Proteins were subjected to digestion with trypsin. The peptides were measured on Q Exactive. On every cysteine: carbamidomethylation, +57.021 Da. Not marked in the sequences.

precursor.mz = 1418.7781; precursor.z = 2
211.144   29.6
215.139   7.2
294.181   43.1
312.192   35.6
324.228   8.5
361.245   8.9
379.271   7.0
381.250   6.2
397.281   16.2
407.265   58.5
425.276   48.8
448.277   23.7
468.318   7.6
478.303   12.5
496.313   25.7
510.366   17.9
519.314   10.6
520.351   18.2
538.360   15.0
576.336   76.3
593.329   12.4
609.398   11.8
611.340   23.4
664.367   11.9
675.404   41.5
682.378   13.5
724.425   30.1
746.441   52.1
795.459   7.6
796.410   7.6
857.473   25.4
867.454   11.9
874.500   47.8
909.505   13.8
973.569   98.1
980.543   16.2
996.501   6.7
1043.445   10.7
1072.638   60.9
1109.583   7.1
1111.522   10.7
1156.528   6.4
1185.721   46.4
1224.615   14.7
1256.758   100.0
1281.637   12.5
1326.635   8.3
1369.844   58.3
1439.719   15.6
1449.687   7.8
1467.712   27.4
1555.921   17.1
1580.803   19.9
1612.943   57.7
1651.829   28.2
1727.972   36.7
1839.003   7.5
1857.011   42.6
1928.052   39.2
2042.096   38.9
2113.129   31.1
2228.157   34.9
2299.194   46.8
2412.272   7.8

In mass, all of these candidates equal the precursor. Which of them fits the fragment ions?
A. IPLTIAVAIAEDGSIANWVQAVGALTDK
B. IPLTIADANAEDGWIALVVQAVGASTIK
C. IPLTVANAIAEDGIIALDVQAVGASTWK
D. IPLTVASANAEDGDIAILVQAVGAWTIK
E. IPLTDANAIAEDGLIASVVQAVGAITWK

Best fit: B
Matches (b and y ions) = 8 for A, 37 for B, 4 for C, 9 for D and 16 for E.

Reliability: 0.99
Annotated peaks: 211.14: b2+ | 215.14: internal LT | 294.18: internal PLT-H2O | 312.19: internal PLT | 324.23: b3+ | 361.25: y3+ | 397.28: a4+ | 407.27: b4-H2O+ | 425.28: b4+ | 448.28: y4+ | 496.31: internal PLTIA | 510.37: a5+ | 519.31: y5+ | 520.35: b5-H2O+ | 538.36: b5+ | 576.34: y6+ | 609.40: b6+ | 611.34: internal PLTIAD | 675.40: y7+ | 724.43: b7+ | 746.44: y8+ | 795.46: b8+ | 857.47: y9-NH3+ | 874.50: y9+ | 909.51: b9+ | 973.57: y10+ | 980.54: b10+ | 1072.64: y11+ | 1109.58: b11+ | 1185.72: y12+ | 1224.62: b12+ | 1256.76: y13+ | 1281.64: b13+ | 1369.84: y14+ | 1439.72: a14+ | 1467.71: b14+ | 1555.92: y15+ | 1580.80: b15+ | 1612.94: y16+ | 1651.83: b16+ | 1727.97: y17+ | 1839.00: y18-H2O+ | 1857.01: y18+ | 1928.05: y19+ | 2042.10: y20+ | 2113.13: y21+ | 2228.16: y22+ | 2299.19: y23+ | 2412.27: y24+